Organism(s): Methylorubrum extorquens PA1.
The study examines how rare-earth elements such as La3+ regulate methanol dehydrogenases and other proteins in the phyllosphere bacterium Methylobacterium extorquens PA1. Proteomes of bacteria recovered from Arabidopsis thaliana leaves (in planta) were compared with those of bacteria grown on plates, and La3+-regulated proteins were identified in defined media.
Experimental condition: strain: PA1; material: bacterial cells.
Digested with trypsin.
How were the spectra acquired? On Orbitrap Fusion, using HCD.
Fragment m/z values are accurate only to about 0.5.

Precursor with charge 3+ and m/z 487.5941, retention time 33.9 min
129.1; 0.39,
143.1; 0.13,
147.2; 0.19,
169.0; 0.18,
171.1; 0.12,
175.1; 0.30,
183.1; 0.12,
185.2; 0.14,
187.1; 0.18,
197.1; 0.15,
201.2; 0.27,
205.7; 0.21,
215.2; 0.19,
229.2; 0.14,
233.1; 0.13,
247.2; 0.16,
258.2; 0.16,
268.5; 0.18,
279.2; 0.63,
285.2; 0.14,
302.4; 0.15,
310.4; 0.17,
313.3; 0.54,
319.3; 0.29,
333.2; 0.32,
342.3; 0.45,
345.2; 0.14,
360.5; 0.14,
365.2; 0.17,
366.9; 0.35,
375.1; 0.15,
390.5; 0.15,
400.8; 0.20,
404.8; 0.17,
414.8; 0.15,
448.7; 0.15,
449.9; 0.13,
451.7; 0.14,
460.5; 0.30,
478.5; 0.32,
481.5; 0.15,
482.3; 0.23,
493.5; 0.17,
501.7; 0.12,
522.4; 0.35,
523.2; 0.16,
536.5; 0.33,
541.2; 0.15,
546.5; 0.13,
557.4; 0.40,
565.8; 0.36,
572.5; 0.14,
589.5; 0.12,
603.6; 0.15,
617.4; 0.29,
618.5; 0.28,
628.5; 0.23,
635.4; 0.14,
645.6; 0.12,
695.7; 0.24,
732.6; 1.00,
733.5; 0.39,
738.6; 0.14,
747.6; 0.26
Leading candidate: RGVPM(ox)ATPVFNGAK
P(correct): 99%
Chemical formula: C64H105N19O18S
Theoretical neutral mass: 1459.7606 Da
Mass error: -0.1 ppm
Share of listed intensity explained: 32%
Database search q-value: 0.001
Protein's organism: Methylorubrum extorquens
Precursor neutral mass: 1459.760 Da
Annotated peaks: [(147.2, "y1+"), (205.7, "b4++"), (258.2, "y3-NH3+"), (279.2, "b5++"), (313.3, "b3+"), (365.2, "b7++"), (366.9, "y7++"), (536.5, "y5+"), (557.4, "b5+"), (628.5, "b6+"), (635.4, "y6+"), (732.6, "y7+"), (733.5, "y7+ M+1")]